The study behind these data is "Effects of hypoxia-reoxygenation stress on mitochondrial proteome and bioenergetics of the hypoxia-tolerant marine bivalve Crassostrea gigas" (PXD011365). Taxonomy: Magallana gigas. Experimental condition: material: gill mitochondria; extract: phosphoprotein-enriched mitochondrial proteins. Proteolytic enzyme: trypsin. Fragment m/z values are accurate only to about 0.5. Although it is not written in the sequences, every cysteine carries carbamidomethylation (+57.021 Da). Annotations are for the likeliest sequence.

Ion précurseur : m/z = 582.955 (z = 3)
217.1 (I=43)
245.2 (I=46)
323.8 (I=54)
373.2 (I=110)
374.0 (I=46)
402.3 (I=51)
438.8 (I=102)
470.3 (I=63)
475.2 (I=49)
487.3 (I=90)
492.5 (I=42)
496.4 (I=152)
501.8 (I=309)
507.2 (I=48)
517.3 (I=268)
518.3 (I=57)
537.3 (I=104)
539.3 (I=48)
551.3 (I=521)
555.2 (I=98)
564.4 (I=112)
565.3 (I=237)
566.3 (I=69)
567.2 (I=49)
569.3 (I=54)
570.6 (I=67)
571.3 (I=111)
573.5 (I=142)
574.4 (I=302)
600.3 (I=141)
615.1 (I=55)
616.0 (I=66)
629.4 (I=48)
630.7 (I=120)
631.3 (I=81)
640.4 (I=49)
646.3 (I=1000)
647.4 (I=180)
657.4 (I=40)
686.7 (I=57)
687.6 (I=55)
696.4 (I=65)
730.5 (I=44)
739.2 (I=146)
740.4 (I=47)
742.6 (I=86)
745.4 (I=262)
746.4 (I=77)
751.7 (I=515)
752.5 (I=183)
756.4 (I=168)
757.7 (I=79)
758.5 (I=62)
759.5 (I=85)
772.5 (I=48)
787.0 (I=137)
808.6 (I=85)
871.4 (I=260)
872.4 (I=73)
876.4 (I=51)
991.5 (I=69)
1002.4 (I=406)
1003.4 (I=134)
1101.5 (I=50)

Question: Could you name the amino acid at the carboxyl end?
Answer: The residue is arginine (R).

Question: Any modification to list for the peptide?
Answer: No modifications to list.

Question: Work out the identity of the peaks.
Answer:
y5	646.3
b11++	551.3
b10	1002.4
b10++	501.8
y10++	574.4
y4	517.3
y6	745.4
b9	871.4
y10-H2O++	565.3
y5 isotope	647.4
b8	756.4
y8++	496.4
b6	600.3
b15++	787.0
b10 isotope	1003.4
y11++	630.7
y6++	373.2
y7++	438.8
b5	487.3
y15-H2O++	808.6
y6 isotope	746.4
b9 isotope	872.4
y8	991.5
b12++	616.0
y12++	696.4
b5-NH3	470.3
y4 isotope	518.3
y5++	323.8
y3	402.3
y7	876.4
b11	1101.5
b7-NH3	640.4
b14++	730.5
b7	657.4

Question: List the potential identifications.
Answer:
  LGANMIGVDMVEDNIR, 99%

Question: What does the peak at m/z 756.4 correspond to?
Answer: The identity of the m/z 756.4 peak is b8: the first 8 residues (LGANMIGV), charge 1+.

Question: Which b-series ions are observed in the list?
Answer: b5, b6, b7, b8, b9, b10, b11, b12, b14 and b15.

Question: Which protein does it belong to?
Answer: Ubiquinone biosynthesis O-methyltransferase, mitochondrial (A0A8W8JA11), residues 113 to 128 (shared; other genes: 1).

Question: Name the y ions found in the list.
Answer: y3, y4, y5, y6, y7, y8, y10, y11 and y12.